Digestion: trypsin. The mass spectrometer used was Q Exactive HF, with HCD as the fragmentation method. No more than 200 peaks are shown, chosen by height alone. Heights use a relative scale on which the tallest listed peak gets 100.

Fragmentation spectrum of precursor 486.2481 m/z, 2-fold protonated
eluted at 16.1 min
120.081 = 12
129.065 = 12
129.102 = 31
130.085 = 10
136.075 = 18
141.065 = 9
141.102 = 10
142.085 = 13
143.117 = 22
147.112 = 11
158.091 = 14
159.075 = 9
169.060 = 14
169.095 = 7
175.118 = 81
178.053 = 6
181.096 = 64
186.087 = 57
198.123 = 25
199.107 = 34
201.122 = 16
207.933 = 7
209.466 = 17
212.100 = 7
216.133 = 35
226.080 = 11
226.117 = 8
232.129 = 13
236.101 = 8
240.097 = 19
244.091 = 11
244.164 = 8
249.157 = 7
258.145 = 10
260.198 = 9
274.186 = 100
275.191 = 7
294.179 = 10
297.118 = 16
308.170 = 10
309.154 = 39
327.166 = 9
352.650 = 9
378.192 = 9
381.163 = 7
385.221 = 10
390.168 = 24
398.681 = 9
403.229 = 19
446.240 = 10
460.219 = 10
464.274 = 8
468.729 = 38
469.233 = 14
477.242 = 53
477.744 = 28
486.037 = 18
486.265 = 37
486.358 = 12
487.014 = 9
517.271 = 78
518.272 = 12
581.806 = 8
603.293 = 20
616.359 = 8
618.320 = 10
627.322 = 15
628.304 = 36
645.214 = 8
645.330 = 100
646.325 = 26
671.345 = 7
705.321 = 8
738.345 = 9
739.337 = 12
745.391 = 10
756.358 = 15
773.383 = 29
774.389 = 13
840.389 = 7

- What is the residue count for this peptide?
  Number of residues: 8.

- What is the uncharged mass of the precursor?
  The calculation (m/z − 1.00728) × 2 returns 970.482 Da.

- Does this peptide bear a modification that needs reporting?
  Modified: yes (formylation on the N-terminus).

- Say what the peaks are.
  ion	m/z
b1	142.085
y1-NH3	158.091
y1	175.118
b2-H2O	181.096
int(GQ)	186.087
b2	199.107
int(NE-H2O)	226.080
int(NE)	244.091
y2	274.186
y2 iso1	275.191
b3-H2O	309.154
b3	327.166
y6-H2O++	378.192
y3-H2O	385.221
y3	403.229
parent-H2O++	477.242
parent-H2O++ iso1	477.744
y4	517.271
y4 iso1	518.272
y5-H2O	627.322
y5-NH3	628.304
y5	645.330
y5 iso1	646.325
y6-NH3	756.358
y6	773.383
y6 iso1	774.389

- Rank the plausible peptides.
  1) [Formyl]-IGQQNEVR [90%]

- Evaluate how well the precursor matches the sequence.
  The m/z calculates to 486.2489, so the error is -1.6 ppm.

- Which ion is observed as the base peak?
  The ion y2 accounts for m/z 274.186: the last 2 residues (VR), charge 1+.

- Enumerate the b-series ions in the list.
  b1, b2 and b3.

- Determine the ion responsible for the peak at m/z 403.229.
  m/z 403.229 corresponds to y3, i.e. the last 3 residues (EVR), charge 1+.